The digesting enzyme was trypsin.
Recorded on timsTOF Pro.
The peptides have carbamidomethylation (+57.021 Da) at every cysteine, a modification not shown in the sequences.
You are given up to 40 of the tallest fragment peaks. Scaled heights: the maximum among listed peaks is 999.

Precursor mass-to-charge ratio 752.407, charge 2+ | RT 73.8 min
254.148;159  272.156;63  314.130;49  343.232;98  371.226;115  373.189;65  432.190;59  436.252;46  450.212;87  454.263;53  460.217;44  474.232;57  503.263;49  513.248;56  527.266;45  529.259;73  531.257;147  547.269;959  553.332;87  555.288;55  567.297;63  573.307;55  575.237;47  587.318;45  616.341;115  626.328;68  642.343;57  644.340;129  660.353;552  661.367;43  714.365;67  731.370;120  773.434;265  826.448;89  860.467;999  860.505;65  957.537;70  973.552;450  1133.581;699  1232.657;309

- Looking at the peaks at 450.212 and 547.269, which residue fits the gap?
  Gap 97.057: proline (P), residue mass 97.053.

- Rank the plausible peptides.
  ASLVCLSILPSESK
Confidence in the match: 0.99

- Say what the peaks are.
  b3-H2O+ = 254.15 | b3+ = 272.16 | internal PSE = 314.13 | a4+ = 343.23 | b4+ = 371.23 | internal LVC = 373.19 | y4+ = 450.21 | internal SLVC = 460.22 | internal CLSI = 474.23 | a5+ = 503.26 | b5-H2O+ = 513.25 | y5-H2O+ = 529.26 | b5+ = 531.26 | y5+ = 547.27 | y10++ = 567.30 | a6+ = 616.34 | b6-H2O+ = 626.33 | y6-H2O+ = 642.34 | b6+ = 644.34 | y6+ = 660.35 | b7+ = 731.37 | y7+ = 773.43 | b8-H2O+ = 826.45 | y8+ = 860.47 | b9+ = 957.54 | y9+ = 973.55 | y10+ = 1133.58 | y11+ = 1232.66

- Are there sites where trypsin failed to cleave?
  Zero missed sites.

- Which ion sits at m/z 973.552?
  The peak at m/z 973.552 belongs to y9+, i.e. the last 9 residues (LSILPSESK), charge 1+.